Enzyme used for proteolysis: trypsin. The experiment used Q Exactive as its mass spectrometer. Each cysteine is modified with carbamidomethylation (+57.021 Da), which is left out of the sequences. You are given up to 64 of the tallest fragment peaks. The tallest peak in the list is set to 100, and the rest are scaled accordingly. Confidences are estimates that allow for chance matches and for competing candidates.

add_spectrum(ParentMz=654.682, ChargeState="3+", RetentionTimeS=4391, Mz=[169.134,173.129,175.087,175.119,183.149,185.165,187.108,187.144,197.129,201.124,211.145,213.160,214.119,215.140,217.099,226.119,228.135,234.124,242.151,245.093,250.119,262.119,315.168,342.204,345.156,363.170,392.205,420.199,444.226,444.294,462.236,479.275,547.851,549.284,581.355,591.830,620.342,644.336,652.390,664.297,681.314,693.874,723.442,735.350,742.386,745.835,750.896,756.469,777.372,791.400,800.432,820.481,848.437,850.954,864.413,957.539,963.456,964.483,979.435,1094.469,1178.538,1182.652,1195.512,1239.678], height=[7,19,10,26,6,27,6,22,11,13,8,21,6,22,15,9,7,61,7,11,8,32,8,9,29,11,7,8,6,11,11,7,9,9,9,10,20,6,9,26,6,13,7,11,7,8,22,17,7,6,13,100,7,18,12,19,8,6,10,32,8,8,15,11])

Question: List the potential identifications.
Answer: NFTVNFGPQHPAAHGVLR
Match probability: 0.99
Other candidates: none

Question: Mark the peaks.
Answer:
820.481,y8
234.124,a2
262.119,b2
345.156,b3-H2O
185.165,int. VL-CO
175.119,y1
750.896,y14++
213.160,int. VL
620.342,y12++
957.539,y9
173.129,int. TV-CO
850.954,y16++
201.124,int. TV
800.432,y15++
693.874,y13++
363.170,b3
245.093,b2-NH3
1239.678,y12
444.294,y4
462.236,b4
591.830,y11++
226.119,int. PQ
652.390,y6
581.355,y5
420.199,int. GPQH
315.168,int. TVN
1182.652,y11
479.275,y9++
742.386,y14-NH3++
444.226,b4-H2O
214.119,int. VN